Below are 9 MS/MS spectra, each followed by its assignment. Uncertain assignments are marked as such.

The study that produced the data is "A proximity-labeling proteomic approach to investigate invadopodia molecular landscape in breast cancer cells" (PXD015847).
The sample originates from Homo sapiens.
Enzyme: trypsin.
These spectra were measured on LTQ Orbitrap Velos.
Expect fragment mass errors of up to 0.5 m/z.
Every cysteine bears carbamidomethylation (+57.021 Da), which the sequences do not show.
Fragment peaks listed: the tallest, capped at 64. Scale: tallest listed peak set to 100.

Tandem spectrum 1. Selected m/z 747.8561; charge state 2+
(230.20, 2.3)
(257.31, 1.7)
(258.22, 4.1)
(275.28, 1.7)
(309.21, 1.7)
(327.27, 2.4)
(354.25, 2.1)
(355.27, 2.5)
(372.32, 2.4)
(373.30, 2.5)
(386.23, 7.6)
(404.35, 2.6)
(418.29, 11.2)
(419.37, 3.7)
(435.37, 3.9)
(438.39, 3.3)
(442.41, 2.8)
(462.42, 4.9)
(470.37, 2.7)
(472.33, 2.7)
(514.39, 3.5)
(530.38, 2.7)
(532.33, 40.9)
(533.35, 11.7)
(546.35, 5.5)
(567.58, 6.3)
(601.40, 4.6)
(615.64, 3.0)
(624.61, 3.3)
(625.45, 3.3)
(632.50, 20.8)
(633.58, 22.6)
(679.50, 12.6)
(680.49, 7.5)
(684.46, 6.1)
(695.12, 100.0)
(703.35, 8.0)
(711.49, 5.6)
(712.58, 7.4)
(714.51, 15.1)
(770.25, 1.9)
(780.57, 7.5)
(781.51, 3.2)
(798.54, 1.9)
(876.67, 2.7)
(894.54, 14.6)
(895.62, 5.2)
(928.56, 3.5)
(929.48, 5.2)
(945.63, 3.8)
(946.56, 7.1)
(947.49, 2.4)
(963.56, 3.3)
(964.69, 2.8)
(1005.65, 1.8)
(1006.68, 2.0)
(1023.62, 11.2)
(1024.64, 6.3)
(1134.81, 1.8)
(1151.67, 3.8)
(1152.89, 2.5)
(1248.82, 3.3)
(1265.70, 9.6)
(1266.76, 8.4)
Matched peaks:
275.28 → y2 +KK
435.37 → y3 +C
532.33 → y4 +P
679.50 → y5 +F
780.57 → y6 +T
894.54 → y7 +N
1023.62 → y8 +E
1151.67 → y9 +Q
1265.70 → y10 +N
633.58 → y10++
230.20 → b2 +TQ
472.33 → b4 +NQ
601.40 → b5 +E
963.56 → b8 +NTF
257.31 → y2-H2O
258.22 → y2-NH3
418.29 → y3-NH3
514.39 → y4-H2O
1005.65 → y8-H2O
327.27 → b3-NH3
798.54 → b7-H2O
945.63 → b8-H2O
946.56 → b8-NH3
419.37 → y3-NH3 isotope
533.35 → y4 isotope
781.51 → y6 isotope
895.62 → y7 isotope
947.49 → b8-NH3 isotope
1024.64 → y8 isotope
1266.76 → y10 isotope
Candidates: {"TQNQENTFPCKK": 0.99}
Calculated monoisotopic mass: 1493.6933 Da; Mass error: +2.9 ppm; Neutral mass: 1493.698 Da

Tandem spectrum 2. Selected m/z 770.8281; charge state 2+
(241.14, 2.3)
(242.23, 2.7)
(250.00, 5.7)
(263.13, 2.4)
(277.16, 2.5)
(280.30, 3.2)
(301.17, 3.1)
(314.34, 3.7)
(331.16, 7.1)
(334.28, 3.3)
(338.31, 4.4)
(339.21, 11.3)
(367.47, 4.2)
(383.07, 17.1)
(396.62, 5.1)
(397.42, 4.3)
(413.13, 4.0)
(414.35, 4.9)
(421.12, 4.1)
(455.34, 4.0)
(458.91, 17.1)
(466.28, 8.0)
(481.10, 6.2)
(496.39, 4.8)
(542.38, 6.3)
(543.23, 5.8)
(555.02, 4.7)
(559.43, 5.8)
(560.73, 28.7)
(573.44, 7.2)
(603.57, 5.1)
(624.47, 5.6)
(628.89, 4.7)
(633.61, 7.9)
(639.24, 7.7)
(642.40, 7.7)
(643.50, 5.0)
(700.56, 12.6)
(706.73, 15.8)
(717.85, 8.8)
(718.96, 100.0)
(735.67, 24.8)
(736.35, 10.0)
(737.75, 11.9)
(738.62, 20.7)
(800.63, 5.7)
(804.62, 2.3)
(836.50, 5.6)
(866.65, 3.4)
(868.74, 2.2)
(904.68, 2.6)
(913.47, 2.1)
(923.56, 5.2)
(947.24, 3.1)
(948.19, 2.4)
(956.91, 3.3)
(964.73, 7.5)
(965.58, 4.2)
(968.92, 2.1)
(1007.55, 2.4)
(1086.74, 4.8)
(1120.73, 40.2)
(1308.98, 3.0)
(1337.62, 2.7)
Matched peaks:
421.12 → y4
277.16 → b2 +YL
1120.73 → b8
560.73 → b8++
1337.62 → b10 +CG
Candidates: {"YLWTVCCHCGGK": 0.75, "another sequence or form": 0.25}
Neutral mass: 1539.642 Da

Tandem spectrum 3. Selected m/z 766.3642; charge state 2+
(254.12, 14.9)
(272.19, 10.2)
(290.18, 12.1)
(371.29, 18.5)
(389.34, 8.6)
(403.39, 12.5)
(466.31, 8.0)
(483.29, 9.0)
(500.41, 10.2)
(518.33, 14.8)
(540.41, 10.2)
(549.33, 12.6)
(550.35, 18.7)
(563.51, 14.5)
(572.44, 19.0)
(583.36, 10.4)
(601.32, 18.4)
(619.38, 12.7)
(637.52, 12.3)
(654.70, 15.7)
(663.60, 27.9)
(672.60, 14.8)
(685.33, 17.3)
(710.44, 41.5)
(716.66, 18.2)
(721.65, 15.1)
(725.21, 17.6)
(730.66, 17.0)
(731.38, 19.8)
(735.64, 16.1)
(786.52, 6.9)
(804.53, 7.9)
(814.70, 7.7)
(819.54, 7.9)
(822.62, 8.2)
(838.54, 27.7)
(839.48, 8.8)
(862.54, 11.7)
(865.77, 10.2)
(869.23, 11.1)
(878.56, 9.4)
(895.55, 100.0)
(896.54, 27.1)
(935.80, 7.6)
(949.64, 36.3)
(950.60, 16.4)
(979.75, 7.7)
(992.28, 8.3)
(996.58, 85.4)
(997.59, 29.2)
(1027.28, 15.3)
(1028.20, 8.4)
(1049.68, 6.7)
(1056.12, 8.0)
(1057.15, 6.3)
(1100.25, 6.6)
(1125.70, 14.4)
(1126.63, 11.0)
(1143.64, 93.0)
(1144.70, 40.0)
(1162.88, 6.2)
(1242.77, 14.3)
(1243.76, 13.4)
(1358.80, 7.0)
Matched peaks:
403.39 → y3 +DLR
710.44 → y6 +YSG
1143.64 → y10
572.44 → y10++
389.34 → b3 +VCE
822.62 → b7
1125.70 → y10-H2O
371.29 → b3-H2O
500.41 → b4-NH3
804.53 → b7-H2O
1126.63 → y10-H2O isotope
1144.70 → y10 isotope
Candidates: {"VCEKAFSYSGDLR": 0.90}
Calculated monoisotopic mass: 1530.7137 Da; Mass error: +0.1 ppm; Neutral mass: 1530.714 Da

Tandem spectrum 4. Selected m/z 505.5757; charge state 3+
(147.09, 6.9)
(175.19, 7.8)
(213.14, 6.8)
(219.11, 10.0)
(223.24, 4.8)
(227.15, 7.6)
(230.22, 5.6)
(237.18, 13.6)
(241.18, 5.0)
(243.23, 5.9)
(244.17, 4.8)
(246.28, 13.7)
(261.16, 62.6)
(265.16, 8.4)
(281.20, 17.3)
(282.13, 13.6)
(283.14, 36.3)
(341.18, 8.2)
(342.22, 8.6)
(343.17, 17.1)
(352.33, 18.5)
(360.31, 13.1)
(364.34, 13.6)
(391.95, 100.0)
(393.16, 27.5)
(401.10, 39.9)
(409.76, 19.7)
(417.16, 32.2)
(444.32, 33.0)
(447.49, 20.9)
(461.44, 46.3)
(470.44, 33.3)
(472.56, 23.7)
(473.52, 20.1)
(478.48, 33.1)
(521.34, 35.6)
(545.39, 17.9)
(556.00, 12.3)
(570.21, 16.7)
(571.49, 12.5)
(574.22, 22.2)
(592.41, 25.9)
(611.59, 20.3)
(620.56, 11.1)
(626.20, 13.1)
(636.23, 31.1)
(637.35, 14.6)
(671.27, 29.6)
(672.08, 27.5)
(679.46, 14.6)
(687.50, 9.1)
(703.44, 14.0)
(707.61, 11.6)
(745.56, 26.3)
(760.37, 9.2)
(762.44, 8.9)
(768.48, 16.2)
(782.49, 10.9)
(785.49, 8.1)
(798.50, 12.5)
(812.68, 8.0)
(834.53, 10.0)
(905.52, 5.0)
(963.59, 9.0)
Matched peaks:
175.19 → y1 +R
785.49 → y8
521.34 → y11++ +AQG
592.41 → y13++ +AA
261.16 → b2 +(+42.01)-M(+15.99)A
545.39 → b6
243.23 → b2-H2O
671.27 → y6 or b15++
Candidates: {"(+42.01)-M(+15.99)AAAAAQGGGGGEPRR": 0.75, "another sequence or form": 0.25}
Neutral mass: 1513.705 Da

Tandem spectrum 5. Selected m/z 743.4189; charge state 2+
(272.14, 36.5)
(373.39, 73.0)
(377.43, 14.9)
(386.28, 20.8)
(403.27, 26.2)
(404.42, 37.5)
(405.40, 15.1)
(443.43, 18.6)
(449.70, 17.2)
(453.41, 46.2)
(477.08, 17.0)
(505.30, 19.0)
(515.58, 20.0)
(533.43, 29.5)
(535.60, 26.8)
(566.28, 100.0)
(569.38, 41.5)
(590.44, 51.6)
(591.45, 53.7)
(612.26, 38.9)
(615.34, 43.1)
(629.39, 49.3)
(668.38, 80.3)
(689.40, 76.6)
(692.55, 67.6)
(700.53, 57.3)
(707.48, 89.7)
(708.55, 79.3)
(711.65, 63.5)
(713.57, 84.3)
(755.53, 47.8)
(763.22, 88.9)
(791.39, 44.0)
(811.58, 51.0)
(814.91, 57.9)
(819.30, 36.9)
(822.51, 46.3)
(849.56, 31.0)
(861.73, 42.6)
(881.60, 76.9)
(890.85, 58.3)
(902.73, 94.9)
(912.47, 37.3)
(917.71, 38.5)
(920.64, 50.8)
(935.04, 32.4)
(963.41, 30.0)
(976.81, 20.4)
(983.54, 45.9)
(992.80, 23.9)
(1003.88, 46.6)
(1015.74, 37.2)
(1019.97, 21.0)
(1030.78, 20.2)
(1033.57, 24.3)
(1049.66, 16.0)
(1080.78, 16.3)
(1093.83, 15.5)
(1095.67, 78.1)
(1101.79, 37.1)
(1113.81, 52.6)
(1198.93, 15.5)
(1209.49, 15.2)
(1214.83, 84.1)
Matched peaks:
373.39 → y3 +TPR
920.64 → y8
453.41 → b4
713.57 → b6 +LF
1113.81 → b10
1214.83 → b11 +T
881.60 → b8-H2O
Candidates: {"(-17.03)-QLDLLFSVTLTPR": 0.90}
Calculated monoisotopic mass: 1484.8239 Da; Mass error: -0.4 ppm; Neutral mass: 1484.823 Da

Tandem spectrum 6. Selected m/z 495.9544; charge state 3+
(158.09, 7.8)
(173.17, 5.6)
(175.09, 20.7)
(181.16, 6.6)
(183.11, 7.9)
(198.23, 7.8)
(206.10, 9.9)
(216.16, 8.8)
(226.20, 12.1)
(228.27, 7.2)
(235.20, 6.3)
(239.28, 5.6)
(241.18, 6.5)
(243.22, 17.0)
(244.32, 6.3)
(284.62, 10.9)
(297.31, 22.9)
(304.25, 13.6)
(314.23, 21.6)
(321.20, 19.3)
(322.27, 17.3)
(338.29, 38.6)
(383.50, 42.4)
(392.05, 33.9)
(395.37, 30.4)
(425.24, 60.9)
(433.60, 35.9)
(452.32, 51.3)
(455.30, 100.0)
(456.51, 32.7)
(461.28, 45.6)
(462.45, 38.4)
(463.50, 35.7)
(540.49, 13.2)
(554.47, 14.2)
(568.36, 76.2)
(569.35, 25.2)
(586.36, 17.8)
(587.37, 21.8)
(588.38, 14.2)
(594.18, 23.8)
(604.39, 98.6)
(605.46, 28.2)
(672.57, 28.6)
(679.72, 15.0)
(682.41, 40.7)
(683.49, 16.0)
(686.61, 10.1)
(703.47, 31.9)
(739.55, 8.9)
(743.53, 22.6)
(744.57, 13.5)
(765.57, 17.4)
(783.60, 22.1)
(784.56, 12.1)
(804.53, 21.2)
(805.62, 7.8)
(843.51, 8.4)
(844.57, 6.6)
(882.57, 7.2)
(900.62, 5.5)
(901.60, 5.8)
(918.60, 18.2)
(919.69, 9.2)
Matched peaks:
604.39 → y5
703.47 → y6 +V
235.20 → y6+++
804.53 → y7 +T
918.60 → y8 +N
455.30 → b4
568.36 → b5 +L
284.62 → b5++
682.41 → b6 +N
783.60 → b7 +T
392.05 → b7++
882.57 → b8 +V
586.36 → y5-H2O
587.37 → y5-NH3
900.62 → y8-H2O
901.60 → y8-NH3
239.28 → b2-NH3
383.50 → b7-H2O++
569.35 → b5 isotope
605.46 → y5 isotope
683.49 → b6 isotope
784.56 → b7 isotope
805.62 → y7 isotope
919.69 → y8 isotope
Candidates: {"RVQALNTVNQSKK": 0.99}
Calculated monoisotopic mass: 1484.8423 Da; Mass error: -0.6 ppm; Neutral mass: 1484.841 Da

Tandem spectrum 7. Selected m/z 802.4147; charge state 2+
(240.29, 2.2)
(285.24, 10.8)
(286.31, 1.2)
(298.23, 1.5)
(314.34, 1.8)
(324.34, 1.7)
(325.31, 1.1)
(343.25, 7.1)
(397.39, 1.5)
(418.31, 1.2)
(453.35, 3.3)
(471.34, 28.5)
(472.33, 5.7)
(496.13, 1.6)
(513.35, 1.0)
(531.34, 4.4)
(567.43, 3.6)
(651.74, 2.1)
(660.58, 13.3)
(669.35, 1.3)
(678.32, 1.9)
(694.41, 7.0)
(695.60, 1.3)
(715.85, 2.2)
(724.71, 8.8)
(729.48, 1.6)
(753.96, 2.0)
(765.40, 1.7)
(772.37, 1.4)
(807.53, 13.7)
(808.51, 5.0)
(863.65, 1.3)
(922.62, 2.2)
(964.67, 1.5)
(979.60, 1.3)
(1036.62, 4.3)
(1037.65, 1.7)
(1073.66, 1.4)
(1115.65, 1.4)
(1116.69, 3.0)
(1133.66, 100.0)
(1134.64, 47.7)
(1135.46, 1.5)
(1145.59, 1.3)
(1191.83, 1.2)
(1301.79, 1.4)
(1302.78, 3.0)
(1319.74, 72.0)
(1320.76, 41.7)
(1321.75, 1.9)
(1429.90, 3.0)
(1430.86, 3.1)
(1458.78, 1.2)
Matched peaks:
694.41 → y6
922.62 → y8 +VE
1133.66 → y10 +NP
724.71 → y13++ +ASR
471.34 → b4
1116.69 → y10-NH3
1430.86 → y13-NH3
453.35 → b4-H2O
472.33 → b4 isotope
695.60 → y6 isotope
1134.64 → y10 isotope
Candidates: {"RASRNPVESAM(+15.99)ELK": 0.90}
Calculated monoisotopic mass: 1602.8148 Da; Mass error: +0.0 ppm; Neutral mass: 1602.815 Da

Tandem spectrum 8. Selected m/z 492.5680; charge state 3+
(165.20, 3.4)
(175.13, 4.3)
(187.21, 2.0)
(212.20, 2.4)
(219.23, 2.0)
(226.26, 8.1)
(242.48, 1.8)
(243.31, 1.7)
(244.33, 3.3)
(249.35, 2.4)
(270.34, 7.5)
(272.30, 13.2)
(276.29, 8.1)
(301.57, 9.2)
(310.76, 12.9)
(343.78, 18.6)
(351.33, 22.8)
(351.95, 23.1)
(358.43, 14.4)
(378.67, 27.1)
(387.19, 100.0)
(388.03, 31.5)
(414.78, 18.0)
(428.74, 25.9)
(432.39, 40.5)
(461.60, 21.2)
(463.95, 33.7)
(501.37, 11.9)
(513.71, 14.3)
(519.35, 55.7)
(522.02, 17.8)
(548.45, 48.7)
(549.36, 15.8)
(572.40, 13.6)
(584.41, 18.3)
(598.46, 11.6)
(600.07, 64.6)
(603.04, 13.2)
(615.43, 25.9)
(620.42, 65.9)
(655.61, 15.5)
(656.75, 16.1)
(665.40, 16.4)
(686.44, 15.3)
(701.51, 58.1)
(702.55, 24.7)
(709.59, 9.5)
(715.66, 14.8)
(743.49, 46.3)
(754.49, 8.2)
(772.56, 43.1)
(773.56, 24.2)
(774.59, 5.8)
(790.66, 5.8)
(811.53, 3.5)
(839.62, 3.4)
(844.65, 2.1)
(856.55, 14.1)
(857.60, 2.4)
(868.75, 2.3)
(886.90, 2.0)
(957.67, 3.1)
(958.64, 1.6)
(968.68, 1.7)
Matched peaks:
175.13 → y1 +R
272.30 → y2 +P
432.39 → y3 +C
519.35 → y4 +S
620.42 → y5 +T
310.76 → y5++
790.66 → y7 +GL
244.33 → b2 +KD
501.37 → b5 +ADA
615.43 → b6 +N
686.44 → b7 +A
343.78 → b7++
743.49 → b8 +G
856.55 → b9 +L
428.74 → b9++
957.67 → b10 +T
603.04 → b12++ +SC
572.40 → y11-H2O++
665.40 → y13-H2O++
226.26 → b2-H2O
598.46 → b6-NH3
857.60 → b9 isotope
958.64 → b10 isotope
Candidates: {"KDADANAGLTSCPR": 0.99}
Calculated monoisotopic mass: 1474.6834 Da; Mass error: -0.9 ppm; Neutral mass: 1474.682 Da

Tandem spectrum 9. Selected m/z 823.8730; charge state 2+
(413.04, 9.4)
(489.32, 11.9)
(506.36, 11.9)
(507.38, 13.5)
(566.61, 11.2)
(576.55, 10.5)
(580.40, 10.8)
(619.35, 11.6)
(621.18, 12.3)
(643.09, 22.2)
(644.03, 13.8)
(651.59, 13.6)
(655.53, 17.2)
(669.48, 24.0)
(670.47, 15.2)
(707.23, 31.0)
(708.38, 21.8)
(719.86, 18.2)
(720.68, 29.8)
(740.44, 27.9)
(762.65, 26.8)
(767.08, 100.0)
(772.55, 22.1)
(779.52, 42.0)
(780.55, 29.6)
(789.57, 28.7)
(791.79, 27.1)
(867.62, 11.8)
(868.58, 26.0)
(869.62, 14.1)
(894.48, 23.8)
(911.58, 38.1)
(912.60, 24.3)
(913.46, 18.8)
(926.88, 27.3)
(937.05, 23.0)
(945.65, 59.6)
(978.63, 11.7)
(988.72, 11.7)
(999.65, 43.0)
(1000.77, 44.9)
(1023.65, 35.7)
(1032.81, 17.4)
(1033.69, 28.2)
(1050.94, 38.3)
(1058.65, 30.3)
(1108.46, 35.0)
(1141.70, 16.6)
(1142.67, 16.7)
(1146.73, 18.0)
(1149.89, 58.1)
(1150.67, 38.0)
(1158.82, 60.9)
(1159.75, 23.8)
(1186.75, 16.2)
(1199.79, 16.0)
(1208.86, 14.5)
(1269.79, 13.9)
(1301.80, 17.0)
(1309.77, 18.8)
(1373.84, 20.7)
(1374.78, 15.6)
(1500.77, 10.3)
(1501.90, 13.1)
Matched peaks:
506.36 → y4
669.48 → y5 +Y
740.44 → y6 +A
868.58 → y7 +Q
999.65 → y8 +M
1199.79 → y10 +SL
1373.84 → y12 +SS
779.52 → b7
978.63 → b9 +QA
1141.70 → b10 +Y
1269.79 → b11 +Q
1500.77 → b13 +AC
489.32 → y4-NH3
507.38 → a5
869.62 → y7 isotope
1374.78 → y12 isotope
Candidates: {"CISSSLMQAYQACK": 0.90}
Calculated monoisotopic mass: 1645.7262 Da; Mass error: +3.2 ppm; Neutral mass: 1645.731 Da